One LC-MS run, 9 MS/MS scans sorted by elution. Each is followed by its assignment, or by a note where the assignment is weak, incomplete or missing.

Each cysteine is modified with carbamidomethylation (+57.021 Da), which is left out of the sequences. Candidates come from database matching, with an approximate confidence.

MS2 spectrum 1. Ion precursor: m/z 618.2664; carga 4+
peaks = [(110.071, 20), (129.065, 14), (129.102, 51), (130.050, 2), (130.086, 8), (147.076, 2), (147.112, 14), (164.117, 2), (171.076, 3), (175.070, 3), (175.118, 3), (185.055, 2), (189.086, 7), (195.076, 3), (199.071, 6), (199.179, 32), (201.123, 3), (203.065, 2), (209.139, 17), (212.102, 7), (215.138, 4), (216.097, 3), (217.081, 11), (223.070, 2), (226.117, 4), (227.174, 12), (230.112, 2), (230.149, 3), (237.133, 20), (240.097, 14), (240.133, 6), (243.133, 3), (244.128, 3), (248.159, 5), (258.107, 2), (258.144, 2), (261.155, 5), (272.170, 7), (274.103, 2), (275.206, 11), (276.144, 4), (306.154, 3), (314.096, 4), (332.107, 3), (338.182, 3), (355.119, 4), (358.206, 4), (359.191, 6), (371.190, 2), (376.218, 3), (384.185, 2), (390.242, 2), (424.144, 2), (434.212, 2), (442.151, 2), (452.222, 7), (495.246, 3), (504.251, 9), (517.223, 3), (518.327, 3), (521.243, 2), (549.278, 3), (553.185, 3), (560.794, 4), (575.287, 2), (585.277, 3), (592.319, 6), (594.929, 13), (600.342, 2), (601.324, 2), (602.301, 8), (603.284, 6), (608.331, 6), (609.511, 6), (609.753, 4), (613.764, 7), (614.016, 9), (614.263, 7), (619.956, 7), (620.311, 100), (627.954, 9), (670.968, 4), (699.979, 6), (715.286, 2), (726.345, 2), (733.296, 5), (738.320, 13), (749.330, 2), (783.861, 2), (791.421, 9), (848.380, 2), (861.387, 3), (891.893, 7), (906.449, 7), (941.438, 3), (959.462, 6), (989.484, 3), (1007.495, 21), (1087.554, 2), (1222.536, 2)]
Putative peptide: EQDSEVSEDTKSEEKETEENK
Posterior probability: 99%
Chemical formula: C97H156N26O49
Source protein: SWI/SNF complex subunit SMARCC1 (SMARCC1, Q92922)
Neutral mass: 2469.036 Da
Residues whose order the peaks leave open: E1-Q2, T10-K11, S12-K15, E16-E19
Assigned peaks: 147.112 y1+; 261.155 y2+; 749.330 y6+; 1222.536 y10+; 726.345 y12++; 783.861 y13++; 848.380 y14++; 891.893 y15++; 594.929 y15+++; 941.438 y16++; 627.954 y16+++; 670.968 y17+++; 699.979 y18+++; 738.320 y19+++; 258.107 b2+; 129.102 y1-H2O+; 130.086 y1-NH3+; 244.128 y2-NH3+; 240.097 b2-H2O+; 355.119 b3-H2O+; 442.151 b4-H2O+; 230.112 a2+; 613.764 prec-H2O++++; 614.016 prec-NH3++++; 614.263 prec-NH3++++ isotope

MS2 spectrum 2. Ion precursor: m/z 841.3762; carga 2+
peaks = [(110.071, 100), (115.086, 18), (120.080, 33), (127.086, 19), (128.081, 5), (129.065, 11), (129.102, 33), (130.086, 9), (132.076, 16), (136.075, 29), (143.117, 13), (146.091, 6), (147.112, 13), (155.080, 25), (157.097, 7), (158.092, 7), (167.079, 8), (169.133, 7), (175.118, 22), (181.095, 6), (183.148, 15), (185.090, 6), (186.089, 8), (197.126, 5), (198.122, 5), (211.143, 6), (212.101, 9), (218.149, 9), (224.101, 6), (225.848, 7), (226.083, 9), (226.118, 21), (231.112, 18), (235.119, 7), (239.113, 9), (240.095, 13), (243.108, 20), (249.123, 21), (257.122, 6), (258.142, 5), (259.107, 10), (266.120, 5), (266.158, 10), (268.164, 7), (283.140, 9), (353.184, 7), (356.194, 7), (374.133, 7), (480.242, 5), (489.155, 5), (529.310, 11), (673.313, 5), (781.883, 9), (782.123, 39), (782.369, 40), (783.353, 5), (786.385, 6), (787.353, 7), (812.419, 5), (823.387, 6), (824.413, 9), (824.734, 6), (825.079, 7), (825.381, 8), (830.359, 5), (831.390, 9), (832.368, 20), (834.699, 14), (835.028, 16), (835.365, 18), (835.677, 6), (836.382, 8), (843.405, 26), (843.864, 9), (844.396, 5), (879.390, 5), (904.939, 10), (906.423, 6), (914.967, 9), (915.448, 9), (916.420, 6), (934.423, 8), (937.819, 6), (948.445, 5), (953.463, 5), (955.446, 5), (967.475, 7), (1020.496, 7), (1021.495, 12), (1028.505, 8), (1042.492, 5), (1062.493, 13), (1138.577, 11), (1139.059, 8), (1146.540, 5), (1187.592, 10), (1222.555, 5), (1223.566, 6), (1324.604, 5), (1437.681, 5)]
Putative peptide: EFDDLFENMHKEK
Posterior probability: 90%
Chemical formula: C74H108N18O25S
Source protein: Transcriptional adapter 2-beta (TADA2B, Q86TJ2)
Neutral mass: 1680.738 Da
Residues whose order the peaks leave open: E1-L5, N8-E12
Assigned peaks: 147.112 y1+; 786.385 y6+; 915.448 y7+; 1062.493 y8+; 129.102 y1-H2O+; 130.086 y1-NH3+; 258.142 y2-H2O+; 259.107 b2-H2O+; 374.133 b3-H2O+; 489.155 b4-H2O+; 249.123 a2+; 832.368 prec-H2O++; 110.071 Imm-H; 120.080 Imm-F

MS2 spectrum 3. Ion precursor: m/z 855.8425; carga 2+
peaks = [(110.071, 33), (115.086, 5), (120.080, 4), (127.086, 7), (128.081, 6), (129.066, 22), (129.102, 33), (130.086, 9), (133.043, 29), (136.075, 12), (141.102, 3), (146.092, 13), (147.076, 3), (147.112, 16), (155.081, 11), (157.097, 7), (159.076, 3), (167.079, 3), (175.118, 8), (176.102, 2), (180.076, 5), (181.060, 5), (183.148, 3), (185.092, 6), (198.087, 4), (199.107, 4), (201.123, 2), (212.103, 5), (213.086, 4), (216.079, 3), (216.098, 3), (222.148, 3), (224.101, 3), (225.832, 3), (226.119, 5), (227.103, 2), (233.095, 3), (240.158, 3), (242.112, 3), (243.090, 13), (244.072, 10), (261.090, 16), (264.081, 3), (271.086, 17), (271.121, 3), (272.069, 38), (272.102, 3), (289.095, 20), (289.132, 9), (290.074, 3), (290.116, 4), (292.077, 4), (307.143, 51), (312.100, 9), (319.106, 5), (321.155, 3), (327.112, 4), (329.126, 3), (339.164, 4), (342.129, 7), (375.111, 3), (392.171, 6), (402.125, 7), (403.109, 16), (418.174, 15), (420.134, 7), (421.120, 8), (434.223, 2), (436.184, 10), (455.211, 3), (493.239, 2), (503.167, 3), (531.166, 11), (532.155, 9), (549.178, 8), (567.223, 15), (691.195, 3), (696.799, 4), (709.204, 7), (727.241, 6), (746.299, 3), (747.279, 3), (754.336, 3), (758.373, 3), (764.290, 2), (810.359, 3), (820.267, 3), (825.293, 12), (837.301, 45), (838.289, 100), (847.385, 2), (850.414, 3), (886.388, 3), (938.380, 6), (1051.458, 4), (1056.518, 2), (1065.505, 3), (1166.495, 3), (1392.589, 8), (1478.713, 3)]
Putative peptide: TGCPEDLISCADCGR
Posterior probability: 90%
Chemical formula: C65H107N21O27S3
Source protein: Zinc finger protein neuro-d4 (DPF1, Q92782)
Neutral mass: 1709.670 Da
Residues whose order the peaks leave open: T1-G2, P4-E5, S9-D12, C13-G14
Assigned peaks: 175.118 y1+; 392.171 y3+; 825.293 y7+; 938.380 y8+; 1051.458 y9+; 1166.495 y10+; 1392.589 y12+; 696.799 y12++; 159.076 b2+; 319.106 b3+; 886.388 b8+; 133.043 Imm-C(cam)

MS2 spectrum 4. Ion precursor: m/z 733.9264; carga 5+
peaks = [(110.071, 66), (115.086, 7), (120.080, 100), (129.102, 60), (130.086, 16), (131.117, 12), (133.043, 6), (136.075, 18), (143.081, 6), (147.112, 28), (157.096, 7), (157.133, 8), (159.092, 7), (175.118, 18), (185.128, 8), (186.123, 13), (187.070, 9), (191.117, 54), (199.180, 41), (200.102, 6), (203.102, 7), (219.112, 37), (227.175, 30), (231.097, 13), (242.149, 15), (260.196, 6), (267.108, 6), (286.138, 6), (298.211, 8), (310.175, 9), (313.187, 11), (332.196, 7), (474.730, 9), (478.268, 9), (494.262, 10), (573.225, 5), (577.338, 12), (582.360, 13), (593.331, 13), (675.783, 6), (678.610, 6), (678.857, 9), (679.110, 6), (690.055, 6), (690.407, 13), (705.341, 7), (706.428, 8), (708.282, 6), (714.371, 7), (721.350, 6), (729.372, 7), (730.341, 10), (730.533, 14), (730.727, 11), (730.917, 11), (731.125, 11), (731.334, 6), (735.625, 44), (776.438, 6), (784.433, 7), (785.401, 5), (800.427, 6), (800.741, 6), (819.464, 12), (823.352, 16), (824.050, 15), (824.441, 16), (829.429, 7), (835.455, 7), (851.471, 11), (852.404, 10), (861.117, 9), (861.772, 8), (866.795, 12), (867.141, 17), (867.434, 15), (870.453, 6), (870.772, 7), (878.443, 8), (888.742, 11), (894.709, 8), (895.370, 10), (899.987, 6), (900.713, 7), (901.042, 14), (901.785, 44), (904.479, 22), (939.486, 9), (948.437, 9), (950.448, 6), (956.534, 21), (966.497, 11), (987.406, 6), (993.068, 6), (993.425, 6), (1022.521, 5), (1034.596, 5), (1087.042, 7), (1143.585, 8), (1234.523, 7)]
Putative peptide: GKAESLIHCSQCENSGHPSCLDMTMELVSM[+15.9949]IK
Posterior probability: 65%
Close rivals: GKAESLIHCSQCENSGHPSCLDMTM[+15.9949]ELVSMIK - 20%; another sequence or form - 15%
Source protein: PHD finger protein 10 (PHF10, Q8WUB8)
Neutral mass: 3664.596 Da
Assigned peaks, taking the likeliest candidate: 147.112 y1+; 260.196 y2+; 494.262 y4+; 593.331 y5+; 835.455 y7+; 966.497 y8+; 186.123 b2+; 1234.523 b22++; 823.352 b22+++; 900.713 b24+++; 987.406 b26+++; 129.102 y1-H2O+; 130.086 y1-NH3+; 705.341 y12-NH3++; 120.080 b3-H2O++; 110.071 Imm-H; 133.043 Imm-C(cam); 901.042 b24+++ isotope

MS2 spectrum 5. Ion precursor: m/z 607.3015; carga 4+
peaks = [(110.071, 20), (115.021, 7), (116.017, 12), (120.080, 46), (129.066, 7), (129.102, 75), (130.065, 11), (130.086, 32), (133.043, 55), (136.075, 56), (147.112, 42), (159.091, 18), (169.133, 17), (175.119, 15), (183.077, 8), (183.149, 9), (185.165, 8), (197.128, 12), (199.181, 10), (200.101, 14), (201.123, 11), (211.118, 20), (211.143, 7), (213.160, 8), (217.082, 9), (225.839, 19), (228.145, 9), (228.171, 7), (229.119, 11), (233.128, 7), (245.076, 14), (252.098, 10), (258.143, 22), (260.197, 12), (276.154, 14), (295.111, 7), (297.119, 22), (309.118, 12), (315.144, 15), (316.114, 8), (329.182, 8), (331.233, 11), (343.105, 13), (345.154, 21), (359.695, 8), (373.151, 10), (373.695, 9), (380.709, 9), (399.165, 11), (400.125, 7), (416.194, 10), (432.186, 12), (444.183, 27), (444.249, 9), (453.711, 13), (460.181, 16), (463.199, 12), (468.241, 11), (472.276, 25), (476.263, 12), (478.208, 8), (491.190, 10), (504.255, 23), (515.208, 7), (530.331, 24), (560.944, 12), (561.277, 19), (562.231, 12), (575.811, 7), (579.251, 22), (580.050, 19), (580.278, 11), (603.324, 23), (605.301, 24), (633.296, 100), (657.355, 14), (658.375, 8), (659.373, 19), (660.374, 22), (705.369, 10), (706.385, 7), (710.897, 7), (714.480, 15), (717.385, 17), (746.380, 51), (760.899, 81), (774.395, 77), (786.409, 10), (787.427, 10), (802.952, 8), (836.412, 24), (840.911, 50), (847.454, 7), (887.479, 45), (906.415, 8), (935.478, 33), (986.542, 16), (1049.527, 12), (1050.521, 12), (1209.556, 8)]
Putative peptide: ARFEELCSDLFRSTLEPVEK
Posterior probability: 99%
Chemical formula: C106H168N28O35S
Neutral mass: 2425.177 Da
Residues whose order the peaks leave open: A1-R2, F3-E4, D9-L10, F11-E16, P17-V18
Assigned peaks: 147.112 y1+; 276.154 y2+; 472.276 y4+; 603.324 y10++; 717.385 y12++; 760.899 y13++; 840.911 y14++; 560.944 y14+++; 228.145 b2+; 504.255 b4+; 633.296 b5+; 746.380 b6+; 373.695 b6++; 906.415 b7+; 453.711 b7++; 129.102 y1-H2O+; 130.086 y1-NH3+; 258.143 y2-H2O+; 211.118 b2-NH3+; 476.263 a4+; 605.301 a5+; 120.080 Imm-F; 133.043 Imm-C(cam); 561.277 y14+++ isotope
Probably co-isolated: VKWQYMVLDEAQALK, 3+, precursor 607.99. Ions: 228.171 b2+; 260.197 y2+; 331.233 y3+; 530.331 y5+; 659.373 y6+; 705.369 b5+; 774.395 y7+; 836.412 b6+; 887.479 y8+; 935.478 b7+; 986.542 y9+

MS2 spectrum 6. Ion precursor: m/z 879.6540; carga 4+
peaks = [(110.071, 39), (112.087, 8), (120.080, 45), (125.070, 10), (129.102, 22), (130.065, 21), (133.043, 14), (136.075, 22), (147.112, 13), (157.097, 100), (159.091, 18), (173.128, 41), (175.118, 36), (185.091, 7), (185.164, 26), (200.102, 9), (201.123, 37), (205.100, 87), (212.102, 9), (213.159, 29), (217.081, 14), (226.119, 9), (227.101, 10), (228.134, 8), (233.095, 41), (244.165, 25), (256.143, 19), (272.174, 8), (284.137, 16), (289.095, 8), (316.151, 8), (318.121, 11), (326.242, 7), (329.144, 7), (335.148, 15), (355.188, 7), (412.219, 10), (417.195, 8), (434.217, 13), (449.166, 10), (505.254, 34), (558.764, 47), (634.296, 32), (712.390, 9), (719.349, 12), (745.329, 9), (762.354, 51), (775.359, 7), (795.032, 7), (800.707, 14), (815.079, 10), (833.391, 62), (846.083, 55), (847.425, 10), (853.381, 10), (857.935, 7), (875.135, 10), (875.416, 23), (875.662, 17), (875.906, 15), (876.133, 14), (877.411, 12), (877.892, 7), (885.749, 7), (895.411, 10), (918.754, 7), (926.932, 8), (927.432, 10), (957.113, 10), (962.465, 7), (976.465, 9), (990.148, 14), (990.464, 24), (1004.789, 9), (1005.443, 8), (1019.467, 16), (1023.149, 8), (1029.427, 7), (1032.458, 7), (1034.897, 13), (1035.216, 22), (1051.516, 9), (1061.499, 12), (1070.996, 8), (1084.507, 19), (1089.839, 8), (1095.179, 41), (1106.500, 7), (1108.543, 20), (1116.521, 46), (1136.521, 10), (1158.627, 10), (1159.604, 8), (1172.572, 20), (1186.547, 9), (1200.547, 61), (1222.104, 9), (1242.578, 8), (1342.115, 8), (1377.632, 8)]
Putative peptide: TMTDVVGNPEEERRAEFYFQPWAQEAVCR
Posterior probability: 99%
Chemical formula: C153H227N43O49S2
Source protein: SWI/SNF-related matrix-associated actin-dependent regulator of chromatin subfamily D member 1 (SMARCD1, Q96GM5)
Neutral mass: 3514.587 Da
Residues whose order the peaks leave open: T1-M2, G7-F19
Assigned peaks: 175.118 y1+; 335.148 y2+; 434.217 y3+; 505.254 y4+; 634.296 y5+; 762.354 y6+; 833.391 y7+; 417.195 y7++; 1019.467 y8+; 1116.521 y9+; 558.764 y9++; 957.113 y23+++; 1023.149 y25+++; 1061.499 y26+++; 1095.179 y27+++; 233.095 b2+; 449.166 b4+; 1136.521 b19++; 1200.547 b20++; 800.707 b20+++; 1342.115 b22++; 1377.632 b23++; 918.754 b23+++; 318.121 y2-NH3+; 745.329 y6-NH3+; 205.100 a2+; 129.102 internal-VG-CO; 157.097 internal-VG; 200.102 internal-AQ; 212.102 internal-NP; 217.081 internal-TD; 226.119 internal-QP; 227.101 internal-PE; 256.143 internal-PW-CO; 284.137 internal-PW; 316.151 internal-TDV; 329.144 internal-AQE; 112.087 Imm-R-NH3; 120.080 Imm-F; 133.043 Imm-C(cam); 136.075 Imm-Y; 159.091 Imm-W

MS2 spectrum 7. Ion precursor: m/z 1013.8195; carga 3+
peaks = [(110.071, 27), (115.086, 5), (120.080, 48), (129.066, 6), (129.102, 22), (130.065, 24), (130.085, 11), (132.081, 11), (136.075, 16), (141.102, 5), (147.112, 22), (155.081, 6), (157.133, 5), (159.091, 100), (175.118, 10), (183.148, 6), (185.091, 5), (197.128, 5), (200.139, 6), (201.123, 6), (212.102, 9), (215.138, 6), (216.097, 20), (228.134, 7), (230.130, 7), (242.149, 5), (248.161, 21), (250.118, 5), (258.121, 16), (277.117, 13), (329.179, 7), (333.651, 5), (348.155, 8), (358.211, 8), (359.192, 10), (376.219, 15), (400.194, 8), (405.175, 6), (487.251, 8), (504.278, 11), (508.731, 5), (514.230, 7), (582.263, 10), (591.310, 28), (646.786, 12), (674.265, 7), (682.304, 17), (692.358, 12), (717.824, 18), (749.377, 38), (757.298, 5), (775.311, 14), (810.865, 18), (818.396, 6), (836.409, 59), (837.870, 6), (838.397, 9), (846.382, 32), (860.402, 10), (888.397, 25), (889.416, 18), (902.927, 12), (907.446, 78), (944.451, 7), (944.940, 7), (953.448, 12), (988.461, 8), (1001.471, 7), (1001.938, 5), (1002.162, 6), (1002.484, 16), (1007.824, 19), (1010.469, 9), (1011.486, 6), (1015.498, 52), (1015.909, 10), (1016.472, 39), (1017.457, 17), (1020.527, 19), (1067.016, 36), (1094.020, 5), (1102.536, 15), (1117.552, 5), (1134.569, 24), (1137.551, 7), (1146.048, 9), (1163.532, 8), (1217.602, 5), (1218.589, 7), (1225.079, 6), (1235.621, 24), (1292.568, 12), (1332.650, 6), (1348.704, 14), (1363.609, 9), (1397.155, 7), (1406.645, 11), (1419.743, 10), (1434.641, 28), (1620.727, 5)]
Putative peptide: RNENCTLQFEAAWALTNIASGTSQQTK
Posterior probability: 99%
Chemical formula: C128H203N39O45S
Source protein: Importin subunit alpha-7 (KPNA6, O60684)
Neutral mass: 3038.437 Da
Residues whose order the peaks leave open: R1-E3
Assigned peaks: 147.112 y1+; 248.161 y2+; 376.219 y3+; 504.278 y4+; 591.310 y5+; 692.358 y6+; 749.377 y7+; 836.409 y8+; 907.446 y9+; 1020.527 y10+; 1134.569 y11+; 1235.621 y12+; 1348.704 y13+; 1419.743 y14+; 400.194 b3+; 514.230 b4+; 674.265 b5+; 775.311 b6+; 888.397 b7+; 508.731 b8++; 1163.532 b9+; 582.263 b9++; 1292.568 b10+; 646.786 b10++; 1363.609 b11+; 682.304 b11++; 1434.641 b12+; 717.824 b12++; 1620.727 b13+; 810.865 b13++; 846.382 b14++; 902.927 b15++; 953.448 b16++; 1010.469 b17++; 1067.016 b18++; 1102.536 b19++; 1146.048 b20++; 1225.079 b22++; 129.102 y1-H2O+; 130.085 y1-NH3+; 358.211 y3-H2O+; 359.192 y3-NH3+; 487.251 y4-NH3+; 818.396 y8-H2O+; 1117.552 y11-NH3+; 1217.602 y12-H2O+; 1218.589 y12-NH3+; 757.298 b6-H2O+; 837.870 b14-NH3++; 944.451 b16-H2O++; 944.940 b16-NH3++; 1001.471 b17-H2O++; 1094.020 b19-NH3++; 860.402 a7+; 1406.645 a12+; 1007.824 prec-H2O+++; 197.128 internal-TL-H2O; 200.139 internal-NI-CO; 215.138 internal-TL; 216.097 internal-TN; 228.134 internal-NI; 230.130 internal-AW-CO; 242.149 internal-LQ; 258.121 internal-AW; 277.117 internal-FE; 329.179 internal-LTN; 348.155 internal-FEA; 405.175 internal-QFE; 120.080 Imm-F; 159.091 Imm-W

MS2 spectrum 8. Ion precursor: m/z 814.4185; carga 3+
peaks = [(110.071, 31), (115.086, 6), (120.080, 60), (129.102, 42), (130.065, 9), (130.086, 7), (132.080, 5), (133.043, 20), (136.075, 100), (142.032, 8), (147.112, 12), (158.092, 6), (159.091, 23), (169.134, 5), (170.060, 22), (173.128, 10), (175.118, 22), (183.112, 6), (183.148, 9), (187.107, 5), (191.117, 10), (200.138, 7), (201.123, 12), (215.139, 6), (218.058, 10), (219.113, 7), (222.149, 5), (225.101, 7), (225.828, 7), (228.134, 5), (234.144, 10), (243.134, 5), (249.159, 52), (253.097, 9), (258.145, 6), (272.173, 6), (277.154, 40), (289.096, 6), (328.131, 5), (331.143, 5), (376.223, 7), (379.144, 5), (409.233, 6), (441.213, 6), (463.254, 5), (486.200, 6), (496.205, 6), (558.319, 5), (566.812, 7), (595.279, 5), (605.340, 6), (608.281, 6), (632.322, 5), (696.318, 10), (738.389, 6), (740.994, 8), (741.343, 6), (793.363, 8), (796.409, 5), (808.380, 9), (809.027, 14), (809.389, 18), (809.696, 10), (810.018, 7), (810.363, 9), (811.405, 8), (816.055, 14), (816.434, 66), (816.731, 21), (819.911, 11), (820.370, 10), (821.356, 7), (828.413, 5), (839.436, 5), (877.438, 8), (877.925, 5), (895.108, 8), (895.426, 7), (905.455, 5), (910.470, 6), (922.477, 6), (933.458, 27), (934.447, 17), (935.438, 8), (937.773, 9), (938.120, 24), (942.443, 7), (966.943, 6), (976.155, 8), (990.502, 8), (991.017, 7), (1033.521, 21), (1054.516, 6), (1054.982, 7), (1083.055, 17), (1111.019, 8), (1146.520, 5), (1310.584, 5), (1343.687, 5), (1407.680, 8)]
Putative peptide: YLVSLGCIKPLCDLLTVM[+15.9949]DSK
Posterior probability: 99%
Chemical formula: C107H181N25O33S3
Source protein: Importin subunit alpha-7 (KPNA6, O60684)
Neutral mass: 2440.234 Da
Residues whose order the peaks leave open: Y1-L2, G6-K9, P10-L15, M18-D19
Assigned peaks: 147.112 y1+; 234.144 y2+; 496.205 y4+; 595.279 y5+; 696.318 y6+; 1407.680 y12+; 933.458 y16++; 1033.521 y18++; 1083.055 y19++; 277.154 b2+; 376.223 b3+; 463.254 b4+; 129.102 y1-H2O+; 130.086 y1-NH3+; 632.322 y6-CH4SO+; 905.455 y8-NH3+; 1343.687 y12-CH4SO+; 249.159 a2+; 258.145 internal-SLG; 331.143 internal-LGC; 486.200 internal-PLCD; 133.043 Imm-C(cam); 136.075 Imm-Y

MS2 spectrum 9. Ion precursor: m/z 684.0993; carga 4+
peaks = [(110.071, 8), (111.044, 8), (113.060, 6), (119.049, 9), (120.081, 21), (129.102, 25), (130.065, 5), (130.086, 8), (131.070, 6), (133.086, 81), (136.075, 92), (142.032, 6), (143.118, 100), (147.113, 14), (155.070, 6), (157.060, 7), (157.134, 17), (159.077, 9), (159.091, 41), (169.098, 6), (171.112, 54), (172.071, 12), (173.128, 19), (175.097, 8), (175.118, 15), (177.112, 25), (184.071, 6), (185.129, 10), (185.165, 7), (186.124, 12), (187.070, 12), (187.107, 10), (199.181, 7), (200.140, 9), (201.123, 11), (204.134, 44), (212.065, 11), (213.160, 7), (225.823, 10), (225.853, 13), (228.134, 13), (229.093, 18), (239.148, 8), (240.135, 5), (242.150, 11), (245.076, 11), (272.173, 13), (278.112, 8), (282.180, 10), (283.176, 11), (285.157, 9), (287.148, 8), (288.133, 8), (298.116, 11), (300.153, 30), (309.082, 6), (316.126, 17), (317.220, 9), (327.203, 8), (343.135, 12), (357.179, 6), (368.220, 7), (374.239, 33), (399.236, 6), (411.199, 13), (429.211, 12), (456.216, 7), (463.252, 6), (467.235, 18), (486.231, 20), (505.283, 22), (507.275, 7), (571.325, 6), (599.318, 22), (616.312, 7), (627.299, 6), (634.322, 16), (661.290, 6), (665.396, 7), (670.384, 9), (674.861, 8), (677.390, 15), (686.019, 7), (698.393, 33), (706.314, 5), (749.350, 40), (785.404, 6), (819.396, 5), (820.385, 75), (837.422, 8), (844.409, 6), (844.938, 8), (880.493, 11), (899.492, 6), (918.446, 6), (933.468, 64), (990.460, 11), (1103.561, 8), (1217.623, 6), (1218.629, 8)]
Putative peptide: GLEWLVSLYNNNLNGILADEMGLGK
Posterior probability: 99%
Chemical formula: C122H193N31O38S
Source protein: SWI/SNF-related matrix-associated actin-dependent regulator of chromatin subfamily A member 4 (SMARCA4, P51532)
Neutral mass: 2732.368 Da
Residues whose order the peaks leave open: G1-L2, Y9-L13, G15-I16
Assigned peaks: 147.113 y1+; 204.134 y2+; 317.220 y3+; 374.239 y4+; 505.283 y5+; 634.322 y6+; 749.350 y7+; 820.385 y8+; 933.468 y9+; 467.235 y9++; 1103.561 y11+; 1217.623 y12+; 918.446 y17++; 171.112 b2+; 300.153 b3+; 486.231 b4+; 599.318 b5+; 698.393 b6+; 785.404 b7+; 129.102 y1-H2O+; 130.086 y1-NH3+; 186.124 y2-H2O+; 187.107 y2-NH3+; 616.312 y6-H2O+; 880.493 b8-H2O+; 143.118 a2+; 571.325 a5+; 157.134 internal-LA-CO; 159.077 internal-AD-CO; 172.071 internal-NG; 173.128 internal-SL-CO; 185.129 internal-LA; 185.165 internal-LV-CO; 187.070 internal-AD; 200.140 internal-NL-CO; 201.123 internal-SL; 213.160 internal-LV; 228.134 internal-NL; 229.093 internal-NN; 245.076 internal-DE; 278.112 internal-YN; 285.157 internal-LNG; 288.133 internal-EW-CO; 298.116 internal-EW-H2O; 316.126 internal-EW; 343.135 internal-NNN; 399.236 internal-WLV; 411.199 internal-LEW-H2O; 429.211 internal-LEW; 456.216 internal-NNNL; 463.252 internal-VSLY; 136.075 Imm-Y; 159.091 Imm-W; 1218.629 y12+ isotope

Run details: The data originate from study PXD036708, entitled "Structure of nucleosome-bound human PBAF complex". Source organism: Homo sapiens. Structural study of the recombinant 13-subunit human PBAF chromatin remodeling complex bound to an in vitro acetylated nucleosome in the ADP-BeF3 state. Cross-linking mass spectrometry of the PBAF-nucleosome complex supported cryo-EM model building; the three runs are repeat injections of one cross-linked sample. Experimental condition: strain: Expi293F; material: purified recombinant PBAF complex bound to acetylated nucleosome; treatment: DSS cross-linking with ADP-BeF3. The sample was digested using trypsin. Run on Q Exactive, fragmented with HCD.